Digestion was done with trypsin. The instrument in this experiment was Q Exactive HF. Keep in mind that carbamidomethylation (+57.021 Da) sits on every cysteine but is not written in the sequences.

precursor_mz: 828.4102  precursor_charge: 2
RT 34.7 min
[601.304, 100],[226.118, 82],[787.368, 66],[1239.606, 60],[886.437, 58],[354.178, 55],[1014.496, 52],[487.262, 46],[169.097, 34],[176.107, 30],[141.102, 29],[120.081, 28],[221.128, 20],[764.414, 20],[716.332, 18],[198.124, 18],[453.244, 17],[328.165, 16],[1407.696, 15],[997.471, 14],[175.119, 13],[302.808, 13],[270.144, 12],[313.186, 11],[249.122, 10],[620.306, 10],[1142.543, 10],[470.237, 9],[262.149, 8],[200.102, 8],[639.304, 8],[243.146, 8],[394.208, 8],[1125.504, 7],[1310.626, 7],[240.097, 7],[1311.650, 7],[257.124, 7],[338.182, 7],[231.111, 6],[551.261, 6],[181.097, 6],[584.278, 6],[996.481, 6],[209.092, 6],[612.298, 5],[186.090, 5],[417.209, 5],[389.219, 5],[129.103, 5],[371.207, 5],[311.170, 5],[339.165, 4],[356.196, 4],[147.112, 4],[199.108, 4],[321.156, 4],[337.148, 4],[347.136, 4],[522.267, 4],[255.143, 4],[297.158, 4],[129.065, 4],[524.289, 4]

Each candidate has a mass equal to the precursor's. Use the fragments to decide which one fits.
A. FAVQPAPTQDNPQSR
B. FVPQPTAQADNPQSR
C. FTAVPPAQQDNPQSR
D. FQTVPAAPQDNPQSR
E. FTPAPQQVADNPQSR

E, namely FTPAPQQVADNPQSR. Matched b and y fragment ions: 5 for A, 6 for B, 7 for C, 5 for D and 14 for E.

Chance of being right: 99%
Identified fragments:
immonium F: 120.081
internal PA-CO: 141.102
internal PA: 169.097
y1: 175.119
internal TP-H2O: 181.097
internal PQ-CO: 198.124
internal TP: 199.108
a2: 221.128
internal PQ: 226.118
b2-H2O: 231.111
b2: 249.122
internal QQ: 257.124
y2: 262.149
internal TPA: 270.144
internal APQ: 297.158
b3-H2O: 328.165
internal PQQ: 354.178
a4: 389.219
internal PAPQ: 394.208
b4: 417.209
internal PQQV: 453.244
y4-NH3: 470.237
y4: 487.262
internal PAPQQ: 522.267
y5-NH3: 584.278
y5: 601.304
y11^2: 620.306
internal PQQVAD: 639.304
y6: 716.332
y7: 787.368
y8: 886.437
y9-H2O: 996.481
y9-NH3: 997.471
y9: 1014.496
y10: 1142.543
y11: 1239.606
y13: 1407.696